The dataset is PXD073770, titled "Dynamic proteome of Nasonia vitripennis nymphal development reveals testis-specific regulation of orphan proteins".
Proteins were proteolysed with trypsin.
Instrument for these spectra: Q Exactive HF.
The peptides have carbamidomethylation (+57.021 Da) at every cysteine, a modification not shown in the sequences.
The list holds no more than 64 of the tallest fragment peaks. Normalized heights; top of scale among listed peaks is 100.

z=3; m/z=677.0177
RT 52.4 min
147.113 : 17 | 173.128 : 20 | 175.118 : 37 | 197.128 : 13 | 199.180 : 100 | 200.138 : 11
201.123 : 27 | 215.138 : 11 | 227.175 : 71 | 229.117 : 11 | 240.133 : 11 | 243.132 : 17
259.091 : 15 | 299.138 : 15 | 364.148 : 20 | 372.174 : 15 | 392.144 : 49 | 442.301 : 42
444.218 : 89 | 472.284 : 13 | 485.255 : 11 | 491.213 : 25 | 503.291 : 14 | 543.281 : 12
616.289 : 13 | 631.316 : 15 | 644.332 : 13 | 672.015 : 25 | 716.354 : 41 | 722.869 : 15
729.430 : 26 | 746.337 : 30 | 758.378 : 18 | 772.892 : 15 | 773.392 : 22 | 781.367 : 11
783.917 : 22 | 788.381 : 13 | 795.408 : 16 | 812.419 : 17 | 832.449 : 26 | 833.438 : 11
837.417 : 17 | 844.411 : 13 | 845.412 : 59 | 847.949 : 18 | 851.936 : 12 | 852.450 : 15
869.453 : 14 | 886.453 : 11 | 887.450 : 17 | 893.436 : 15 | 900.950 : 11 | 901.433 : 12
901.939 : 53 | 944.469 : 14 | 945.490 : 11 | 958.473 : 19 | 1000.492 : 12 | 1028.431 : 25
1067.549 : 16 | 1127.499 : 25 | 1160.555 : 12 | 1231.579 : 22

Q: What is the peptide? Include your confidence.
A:
1. ILEEISIACNKNTVPGDR: 99%

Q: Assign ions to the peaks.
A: 173.128 -> internal IS-CO | 175.118 -> y1 | 197.128 -> internal VP | 199.180 -> a2 | 201.123 -> internal IS | 215.138 -> internal LE-CO | 227.175 -> b2 | 243.132 -> internal LE | 259.091 -> internal EE | 372.174 -> internal LEE | 444.218 -> y4 | 485.255 -> b4 | 543.281 -> y5 | 616.289 -> y11++ | 644.332 -> y6 | 716.354 -> y13++ | 758.378 -> y7 | 772.892 -> y14++ | 773.392 -> y14++ isotope | 833.438 -> b15-NH3++ | 837.417 -> y15++ | 869.453 -> y8-NH3 | 893.436 -> y16-NH3++ | 901.939 -> y16++ | 958.473 -> y17++ | 1160.555 -> y10 | 1231.579 -> y11

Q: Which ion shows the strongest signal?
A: The signal at m/z 199.180 corresponds to a2, namely the first 2 residues (IL), charge 1+, minus CO.

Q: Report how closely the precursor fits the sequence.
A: m/z (calc) = 677.0176; error = +0.1 ppm.

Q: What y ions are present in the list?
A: y1, y4, y5, y6, y7, y10, y11, y13, y14, y15, y16 and y17.

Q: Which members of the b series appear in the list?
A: b2 and b4.